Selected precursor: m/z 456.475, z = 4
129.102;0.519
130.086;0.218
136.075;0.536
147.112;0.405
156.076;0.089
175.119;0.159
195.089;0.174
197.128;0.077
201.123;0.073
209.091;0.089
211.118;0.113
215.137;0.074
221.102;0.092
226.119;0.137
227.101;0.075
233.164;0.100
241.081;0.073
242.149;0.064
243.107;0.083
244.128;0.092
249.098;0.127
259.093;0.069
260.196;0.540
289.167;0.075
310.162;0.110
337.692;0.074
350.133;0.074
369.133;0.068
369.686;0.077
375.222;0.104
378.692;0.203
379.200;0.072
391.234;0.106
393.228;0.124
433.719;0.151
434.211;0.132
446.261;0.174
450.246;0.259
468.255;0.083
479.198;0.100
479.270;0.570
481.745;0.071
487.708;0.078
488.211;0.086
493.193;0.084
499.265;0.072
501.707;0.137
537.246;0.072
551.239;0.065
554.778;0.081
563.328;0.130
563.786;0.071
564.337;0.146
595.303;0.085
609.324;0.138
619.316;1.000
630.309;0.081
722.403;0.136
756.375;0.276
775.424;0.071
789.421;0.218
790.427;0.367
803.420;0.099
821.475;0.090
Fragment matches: {"y1 +K": 147.112, "y2 +I": 260.196, "y3 +D": 375.222, "y4 +A": 446.261, "y5 +Y": 609.324, "y6 +L": 722.403, "y7 +V": 821.475, "y10++ +C(pam)GH": 595.303, "b2 +DK": 244.128, "b8++": 501.707, "b9++ +V": 551.239, "y1-H2O": 129.102, "y1-NH3": 130.086, "b2-H2O": 226.119, "b2-NH3": 227.101, "b4-NH3": 488.211, "b8-NH3++": 493.193, "internal-YAD": 350.133, "internal-C(pam)GH": 369.133, "imm. Y": 136.075}
Suggested sequence: DKFNEC(pam)GHVLYADIK (confidence 70%)

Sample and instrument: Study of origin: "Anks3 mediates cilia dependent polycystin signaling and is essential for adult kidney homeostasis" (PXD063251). The origin of the sample is Mus musculus. Recorded for this sample: strain: Pkd1 flox/flox; Pax8rtTA; TetOCre; material: primary kidney cell culture; extract: anti-Anks3 immunoprecipitate, 75 kDa gel band. The protease used was trypsin. Instrument | Q Exactive Plus.